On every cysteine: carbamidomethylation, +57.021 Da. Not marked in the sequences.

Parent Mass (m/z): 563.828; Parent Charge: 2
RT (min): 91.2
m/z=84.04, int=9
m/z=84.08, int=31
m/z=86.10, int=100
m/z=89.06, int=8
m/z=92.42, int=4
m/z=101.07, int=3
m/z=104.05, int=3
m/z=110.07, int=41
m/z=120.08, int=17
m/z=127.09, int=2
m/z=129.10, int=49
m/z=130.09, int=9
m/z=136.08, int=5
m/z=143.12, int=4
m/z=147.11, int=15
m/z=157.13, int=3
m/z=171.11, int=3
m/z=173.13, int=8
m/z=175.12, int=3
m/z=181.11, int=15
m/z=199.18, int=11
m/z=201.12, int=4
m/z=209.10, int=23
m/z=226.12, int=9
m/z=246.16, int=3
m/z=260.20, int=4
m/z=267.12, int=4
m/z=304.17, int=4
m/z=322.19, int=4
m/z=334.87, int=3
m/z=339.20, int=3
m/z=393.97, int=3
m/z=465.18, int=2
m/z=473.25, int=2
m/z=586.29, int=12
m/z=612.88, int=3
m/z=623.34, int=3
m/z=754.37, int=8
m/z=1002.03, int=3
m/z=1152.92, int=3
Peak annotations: y1 +K at 147.11; y2 +L at 260.20; b2 +HA at 209.10; b3 +I at 322.19; b6 +LMG at 623.34; b7 +M at 754.37; y1-H2O at 129.10; y1-NH3 at 130.09; b3-H2O at 304.17; a2 at 181.11; immonium K-NH3 at 84.08; immonium L/I at 86.10; immonium M at 104.05; immonium H at 110.07
Candidate peptides:
1) HAILMGMLLK	very strong
Modified residues: none
Calculated mass: 1125.6402 Da
Backbone bonds with an ion: 6 of 9
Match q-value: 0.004

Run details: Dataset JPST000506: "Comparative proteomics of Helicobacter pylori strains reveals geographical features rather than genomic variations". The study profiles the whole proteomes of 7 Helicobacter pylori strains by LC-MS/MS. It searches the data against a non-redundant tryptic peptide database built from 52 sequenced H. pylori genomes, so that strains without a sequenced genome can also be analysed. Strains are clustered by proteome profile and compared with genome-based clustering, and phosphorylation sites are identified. Experimental condition: organism: Helicobacter pylori. enzyme=trypsin.